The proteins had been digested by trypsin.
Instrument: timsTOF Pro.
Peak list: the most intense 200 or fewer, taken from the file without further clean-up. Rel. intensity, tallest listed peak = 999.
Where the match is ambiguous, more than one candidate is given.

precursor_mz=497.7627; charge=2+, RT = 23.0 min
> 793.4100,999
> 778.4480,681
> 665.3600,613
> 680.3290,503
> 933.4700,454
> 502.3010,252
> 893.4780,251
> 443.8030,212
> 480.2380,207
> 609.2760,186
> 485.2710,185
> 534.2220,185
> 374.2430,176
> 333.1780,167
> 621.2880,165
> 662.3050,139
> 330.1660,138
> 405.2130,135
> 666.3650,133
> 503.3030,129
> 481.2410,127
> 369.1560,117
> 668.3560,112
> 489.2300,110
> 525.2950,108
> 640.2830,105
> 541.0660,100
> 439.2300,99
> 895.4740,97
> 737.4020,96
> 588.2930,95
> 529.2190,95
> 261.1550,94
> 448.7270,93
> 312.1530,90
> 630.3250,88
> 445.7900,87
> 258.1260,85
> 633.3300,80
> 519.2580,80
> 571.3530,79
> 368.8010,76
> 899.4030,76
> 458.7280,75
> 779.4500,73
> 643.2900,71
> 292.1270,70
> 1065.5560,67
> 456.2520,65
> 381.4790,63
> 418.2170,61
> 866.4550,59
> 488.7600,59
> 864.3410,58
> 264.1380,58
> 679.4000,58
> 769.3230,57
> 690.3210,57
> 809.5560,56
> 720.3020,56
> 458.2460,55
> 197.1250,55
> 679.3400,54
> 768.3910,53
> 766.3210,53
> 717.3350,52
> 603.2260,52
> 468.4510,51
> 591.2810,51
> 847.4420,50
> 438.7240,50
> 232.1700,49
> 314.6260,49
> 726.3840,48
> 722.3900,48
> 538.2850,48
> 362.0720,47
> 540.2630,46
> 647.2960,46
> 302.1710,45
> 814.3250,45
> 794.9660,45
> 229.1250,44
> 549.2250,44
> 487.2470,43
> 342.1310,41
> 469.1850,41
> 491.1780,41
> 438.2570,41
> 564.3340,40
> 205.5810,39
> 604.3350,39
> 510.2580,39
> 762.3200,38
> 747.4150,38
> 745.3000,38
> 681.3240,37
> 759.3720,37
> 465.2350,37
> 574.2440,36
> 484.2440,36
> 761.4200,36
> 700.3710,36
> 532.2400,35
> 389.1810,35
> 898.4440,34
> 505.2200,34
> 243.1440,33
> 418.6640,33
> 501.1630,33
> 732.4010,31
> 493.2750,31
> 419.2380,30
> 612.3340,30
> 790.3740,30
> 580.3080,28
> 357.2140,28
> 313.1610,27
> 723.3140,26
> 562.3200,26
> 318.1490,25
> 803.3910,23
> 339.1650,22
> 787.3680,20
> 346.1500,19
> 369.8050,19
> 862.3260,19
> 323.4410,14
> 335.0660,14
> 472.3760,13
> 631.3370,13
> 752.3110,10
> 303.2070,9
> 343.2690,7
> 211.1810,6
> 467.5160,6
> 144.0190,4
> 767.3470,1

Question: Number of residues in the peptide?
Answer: The peptide is 8 residues long.

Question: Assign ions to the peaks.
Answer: y2 +NK (261.1550), y3 +I (374.2430), y4 +Q (502.3010), y5 +Y (665.3600), y5++ (333.1780), y6 +L (778.4480), y7 +D (893.4780), b3 +TDL (330.1660), b5 +YQ (621.2880), y3-NH3 (357.2140), y4-NH3 (485.2710), y4-NH3++ (243.1440), y6-NH3 (761.4200), y7-NH3++ (438.7240), b3-H2O (312.1530), b6-NH3 (717.3350), a3 (302.1710), parent-H2O++ (488.7600), internal LYQ (405.2130), internal YQIN (519.2580), y4 13C (503.3030), y5 13C (666.3650), y6 13C (779.4500)

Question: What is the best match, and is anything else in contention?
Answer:
  TDLYQINK, probability 0.99

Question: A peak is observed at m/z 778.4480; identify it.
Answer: Identity of m/z 778.4480: y6 - the last 6 residues (LYQINK), charge 1+.

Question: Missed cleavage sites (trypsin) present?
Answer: The peptide contains none.